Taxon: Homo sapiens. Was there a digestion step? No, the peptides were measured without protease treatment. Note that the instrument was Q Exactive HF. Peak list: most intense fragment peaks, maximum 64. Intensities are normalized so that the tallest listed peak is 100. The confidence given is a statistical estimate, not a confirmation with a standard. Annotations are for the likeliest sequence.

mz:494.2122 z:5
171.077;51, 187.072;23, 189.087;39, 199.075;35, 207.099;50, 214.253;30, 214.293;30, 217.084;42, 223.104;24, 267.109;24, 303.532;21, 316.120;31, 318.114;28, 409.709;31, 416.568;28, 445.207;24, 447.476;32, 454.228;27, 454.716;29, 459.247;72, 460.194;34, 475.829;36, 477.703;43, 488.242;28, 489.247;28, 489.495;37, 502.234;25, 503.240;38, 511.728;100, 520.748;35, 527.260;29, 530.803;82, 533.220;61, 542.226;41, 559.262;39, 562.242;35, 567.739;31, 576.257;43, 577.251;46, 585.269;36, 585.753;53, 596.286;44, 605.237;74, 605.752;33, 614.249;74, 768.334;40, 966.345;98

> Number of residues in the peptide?
Residue count: 23.

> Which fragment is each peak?
- y2 +ST, 207.10
- y4 +TH, 445.21
- y4++, 223.10
- y5 +G, 502.23
- y7 +HE, 768.33
- y9++ +AD, 477.70
- y10++ +E, 542.23
- y11++ +S, 585.75
- y12++ +G, 614.25
- b2 +ES, 217.08
- b9++, 520.75
- b10++ +E, 585.27
- y10-H2O++, 533.22
- y12-H2O++, 605.24
- b2-H2O, 199.08
- b8-H2O++, 454.23
- b8-NH3++, 454.72
- b9-H2O++, 511.73
- b10-H2O++, 576.26
- a2, 189.09
- AD internal, 187.07
- HE internal, 267.11
- ADE internal, 316.12
- MAD internal, 318.11

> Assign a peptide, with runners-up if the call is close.
1. ESKSYKMADEAGSEADHEGTHST (confident, 99%)

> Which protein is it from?
Fibrinogen alpha chain (FGA, P02671), residues 597 to 619.

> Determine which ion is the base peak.
That's b9-H2O++ at m/z 511.728, in other words the first 9 residues (ESKSYKMAD), charge 2+ after loss of water.